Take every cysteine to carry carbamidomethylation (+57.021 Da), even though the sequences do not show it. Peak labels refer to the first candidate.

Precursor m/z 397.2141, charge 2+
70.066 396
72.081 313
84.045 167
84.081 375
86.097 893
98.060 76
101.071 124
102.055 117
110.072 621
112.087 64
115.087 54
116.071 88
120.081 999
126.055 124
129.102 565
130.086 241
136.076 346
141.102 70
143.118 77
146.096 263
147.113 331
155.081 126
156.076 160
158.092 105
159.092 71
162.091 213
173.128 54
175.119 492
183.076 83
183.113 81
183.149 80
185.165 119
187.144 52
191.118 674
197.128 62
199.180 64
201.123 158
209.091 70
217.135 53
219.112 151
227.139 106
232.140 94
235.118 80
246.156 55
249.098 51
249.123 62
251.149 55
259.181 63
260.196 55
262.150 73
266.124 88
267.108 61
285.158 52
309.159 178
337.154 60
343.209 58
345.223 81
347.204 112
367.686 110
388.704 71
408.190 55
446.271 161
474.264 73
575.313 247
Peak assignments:
| m/z | ion |
|---|---|
| 175.119 | y1 +R |
| 246.156 | y2 +A |
| 347.204 | y3 +T |
| 446.271 | y4 +V |
| 575.313 | y5 +E |
| 219.112 | b2 +AF |
| 158.092 | y1-NH3 |
| 191.118 | a2 |
| 388.704 | precursor-NH3(2+) |
| 72.081 | immonium V |
| 84.045 | immonium E-H2O |
| 102.055 | immonium E |
| 112.087 | immonium R-NH3 |
| 120.081 | immonium F |
Matches:
* AFEVTAR, high, 98%
PTMs: none; Precursor mass error: +0.8 ppm; Explained intensity: 33%; Bond coverage: 5 of 6; Neutral mass: 792.414 Da

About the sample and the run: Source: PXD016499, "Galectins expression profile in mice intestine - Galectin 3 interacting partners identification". Organism(s): Mus musculus. Sample conditions: strain: C57BL/6; material: jejunum enterocytes. enzyme=trypsin. Method used for fragmentation: HCD.